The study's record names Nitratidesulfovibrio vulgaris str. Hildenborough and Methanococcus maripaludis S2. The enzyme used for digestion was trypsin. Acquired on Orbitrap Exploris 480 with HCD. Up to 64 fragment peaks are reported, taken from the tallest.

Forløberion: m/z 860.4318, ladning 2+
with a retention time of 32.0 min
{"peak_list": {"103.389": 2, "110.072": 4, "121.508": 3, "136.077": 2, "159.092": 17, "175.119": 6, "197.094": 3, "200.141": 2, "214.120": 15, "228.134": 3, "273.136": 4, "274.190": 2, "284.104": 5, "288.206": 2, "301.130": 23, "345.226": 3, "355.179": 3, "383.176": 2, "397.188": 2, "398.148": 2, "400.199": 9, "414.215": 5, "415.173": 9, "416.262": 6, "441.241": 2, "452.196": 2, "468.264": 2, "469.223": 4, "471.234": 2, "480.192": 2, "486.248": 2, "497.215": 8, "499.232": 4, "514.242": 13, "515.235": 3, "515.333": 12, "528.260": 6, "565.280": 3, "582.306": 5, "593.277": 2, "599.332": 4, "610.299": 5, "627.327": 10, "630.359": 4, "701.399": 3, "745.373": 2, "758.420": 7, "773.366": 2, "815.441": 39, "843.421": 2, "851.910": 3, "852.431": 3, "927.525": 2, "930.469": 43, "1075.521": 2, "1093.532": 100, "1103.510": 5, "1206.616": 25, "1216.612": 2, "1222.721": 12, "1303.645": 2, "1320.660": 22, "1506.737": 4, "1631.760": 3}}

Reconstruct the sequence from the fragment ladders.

Precursor neutral mass is 1718.849 Da (m/z 860.4318, charge state 2+).

Starting from water plus a proton (19.018), the y series reads from the C-terminus:
y1 175.119: +156.101 = R
y2 274.190: +99.071 = V
y3 345.226: +71.036 = A
y4 416.262: +71.036 = A
y5 515.333: +99.071 = V
y6 630.359: +115.026 = D
y7 701.399: +71.040 = A
y8 758.420: +57.021 = G
y9 815.441: +57.021 = G
y10 930.469: +115.028 = D
y11 1093.532: +163.063 = Y
y12 1206.616: +113.084 = L/I
y13 1320.660: +114.044 = N
y14 1506.737: +186.077 = W
Delta mass, final y ion to intact peptide (MH+): 213.12 = tentatively G + R, or N + V, order unknown

b-ion series, N-terminus onward, starting at 1.007 (a proton):
b2 214.120: +213.113 = tentatively G + R, or N + V, order unknown
b3 400.199: +186.079 = W
b4 514.242: +114.043 = N
b5 627.327: +113.085 = L/I

These steps get as far as (213.113 Da)WNLYDGGADVAAVR, leaving the gaps open. Mass does not tell L from I, so L stands for either.

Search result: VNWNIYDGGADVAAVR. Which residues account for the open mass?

VN accounts for the 213.113 gap (calc. 213.111).
Whole peptide: calculated 1718.838 Da, measured 1718.849.

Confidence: high
Fragment annotation:
m/z 175.119: y1
m/z 274.190: y2
m/z 345.226: y3
m/z 416.262: y4
m/z 515.333: y5
m/z 630.359: y6
m/z 701.399: y7
m/z 758.420: y8
m/z 815.441: y9
m/z 930.469: y10
m/z 1093.532: y11
m/z 1206.616: y12
m/z 1320.660: y13
m/z 1506.737: y14
m/z 214.120: b2
m/z 400.199: b3
m/z 514.242: b4
m/z 627.327: b5
m/z 1075.521: y11-18
m/z 1303.645: y13-17
m/z 197.094: b2-17
m/z 383.176: b3-17
m/z 497.215: b4-17
m/z 610.299: b5-17
m/z 773.366: b6-17
m/z 486.248: a4
m/z 599.332: a5
m/z 851.910: precursor-17^2
m/z 200.141: internal-NI-28
m/z 228.134: internal-NI
m/z 273.136: internal-NW-28
m/z 301.130: internal-NW
m/z 414.215: internal-WNI
m/z 415.173: internal-NWN
m/z 528.260: internal-NWNI
m/z 136.077: imm. Y
m/z 159.092: imm. W